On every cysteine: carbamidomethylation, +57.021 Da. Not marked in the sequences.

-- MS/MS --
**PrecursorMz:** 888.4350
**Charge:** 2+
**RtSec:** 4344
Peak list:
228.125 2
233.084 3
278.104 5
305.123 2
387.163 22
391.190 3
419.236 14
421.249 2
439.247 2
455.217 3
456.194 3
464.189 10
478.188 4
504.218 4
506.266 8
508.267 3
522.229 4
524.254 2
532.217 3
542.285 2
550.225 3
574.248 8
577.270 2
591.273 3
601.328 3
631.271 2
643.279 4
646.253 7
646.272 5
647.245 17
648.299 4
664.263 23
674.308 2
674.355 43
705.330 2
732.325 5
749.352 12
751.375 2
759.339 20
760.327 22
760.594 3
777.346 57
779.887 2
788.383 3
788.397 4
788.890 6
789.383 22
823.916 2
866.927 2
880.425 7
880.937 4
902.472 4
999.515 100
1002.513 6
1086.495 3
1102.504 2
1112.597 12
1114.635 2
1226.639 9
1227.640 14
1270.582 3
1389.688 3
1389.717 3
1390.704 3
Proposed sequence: EAWYNLPLDPASPFR
Probability: 99%
PTMs: none; Monoisotopic mass: 1774.8679 Da; Explained intensity: 77%; Backbone bonds with an ion: 11 of 14; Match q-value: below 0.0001; Residues the ladder does not order: P10-A11, P13-R15
Peak identities:
419.236 → y3
506.266 → y4
674.355 → y6
789.383 → y7
902.472 → y8
999.515 → y9
1112.597 → y10
1226.639 → y11
1389.717 → y12
788.397 → y13++
823.916 → y14++
387.163 → b3
550.225 → b4
664.263 → b5
777.346 → b6
1102.504 → b9
1270.582 → b11
779.887 → y13-NH3++
532.217 → b4-H2O
646.253 → b5-H2O
647.245 → b5-NH3
759.339 → b6-H2O
760.327 → b6-NH3
522.229 → a4
749.352 → a6
391.190 → internal YNL
439.247 → internal LPLD
464.189 → internal WYN
577.270 → internal WYNL

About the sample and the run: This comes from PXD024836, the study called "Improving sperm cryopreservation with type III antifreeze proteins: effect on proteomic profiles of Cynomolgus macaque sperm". Recorded for this sample: organism: Macaca fascicularis; material: sperm. The digesting enzyme was trypsin. For these measurements the instrument was timsTOF Pro.